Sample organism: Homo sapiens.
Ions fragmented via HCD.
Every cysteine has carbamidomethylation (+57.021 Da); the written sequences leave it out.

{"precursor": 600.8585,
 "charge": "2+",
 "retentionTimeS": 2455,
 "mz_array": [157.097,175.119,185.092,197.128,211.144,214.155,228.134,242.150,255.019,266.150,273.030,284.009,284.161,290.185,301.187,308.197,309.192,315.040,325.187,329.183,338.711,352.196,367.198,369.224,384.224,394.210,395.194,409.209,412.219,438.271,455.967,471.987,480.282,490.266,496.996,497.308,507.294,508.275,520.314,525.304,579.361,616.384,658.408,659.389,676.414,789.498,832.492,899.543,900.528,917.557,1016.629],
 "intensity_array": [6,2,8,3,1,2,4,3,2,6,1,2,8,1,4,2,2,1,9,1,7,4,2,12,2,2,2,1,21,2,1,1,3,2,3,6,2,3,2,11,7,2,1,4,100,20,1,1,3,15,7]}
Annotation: 676.414 = y6+, 412.219 = b4+, 789.498 = y7+, 917.557 = y8+, 369.224 = y3+, 525.304 = b5+, 325.187 = int PVQ, 185.092 = b2+, 284.161 = b3+, 579.361 = y5+, 338.711 = y6++, 1016.629 = y9+, 266.150 = b3-H2O+, 497.308 = a5+, 157.097 = a2+, 228.134 = int VQ, 659.389 = y6-NH3+, 352.196 = y3-NH3+, 508.275 = b5-NH3+, 900.528 = y8-NH3+, 197.128 = int PV, 242.150 = int QL, 507.294 = b5-H2O+, 394.210 = b4-H2O+, 395.194 = b4-NH3+, 438.271 = int PVQL, 175.119 = y1+, 214.155 = int QL-CO, 308.197 = int LPP, 384.224 = a4+, 832.492 = b8+, 211.144 = int LP, 290.185 = y5++
Candidate peptides:
1) SPVQLPPLPPR | very high
Molecular formula: C56H93N15O14; Bonds covered: 7 of 10